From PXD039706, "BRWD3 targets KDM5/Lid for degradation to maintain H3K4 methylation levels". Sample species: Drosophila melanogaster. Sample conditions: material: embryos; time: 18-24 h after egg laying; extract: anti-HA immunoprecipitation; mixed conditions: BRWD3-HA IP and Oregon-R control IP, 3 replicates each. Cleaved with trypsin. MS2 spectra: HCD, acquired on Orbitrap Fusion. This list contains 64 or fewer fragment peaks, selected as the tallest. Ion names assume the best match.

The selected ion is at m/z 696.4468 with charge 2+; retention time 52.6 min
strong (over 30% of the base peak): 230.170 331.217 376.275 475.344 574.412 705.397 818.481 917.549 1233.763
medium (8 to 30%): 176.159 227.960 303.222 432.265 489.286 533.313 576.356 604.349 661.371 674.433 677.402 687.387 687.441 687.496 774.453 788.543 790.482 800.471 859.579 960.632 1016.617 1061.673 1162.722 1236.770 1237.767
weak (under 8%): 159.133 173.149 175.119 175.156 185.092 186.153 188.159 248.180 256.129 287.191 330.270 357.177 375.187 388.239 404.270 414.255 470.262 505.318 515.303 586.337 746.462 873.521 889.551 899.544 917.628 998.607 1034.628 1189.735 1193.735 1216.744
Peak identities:
376.275 y1+
475.344 y2+
574.412 y3+
687.496 y4+
788.543 y5+
859.579 y6+
960.632 y7+
1061.673 y8+
331.217 b1+
432.265 b2+
533.313 b3+
604.349 b4+
705.397 b5+
818.481 b6+
917.549 b7+
1016.617 b8+
414.255 b2-H2O+
515.303 b3-H2O+
586.337 b4-H2O+
687.387 b5-H2O+
800.471 b6-H2O+
899.544 b7-H2O+
998.607 b8-H2O+
303.222 a1+
404.270 a2+
505.318 a3+
576.356 a4+
677.402 a5+
790.482 a6+
889.551 a7+
687.441 precursor-H2O++
375.187 int TTAT
230.170 cleaved tag
Likeliest peptide: (tmt)-TTTATLVVK(tmt) 99%
Mods: a TMT 6/10/11-plex tag on the N-terminus and a TMT 6/10/11-plex tag on K9
Formula: C57[13C]8H116N12[15N]2O18
Precursor mass error: -0.8 ppm
Intensity explained: 76%
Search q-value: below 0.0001
From protein: Replication factor C subunit 1 (Gnf1, P35600)
Residues: 494-502
Organism: Drosophila melanogaster
Measured neutral mass: 1390.879 Da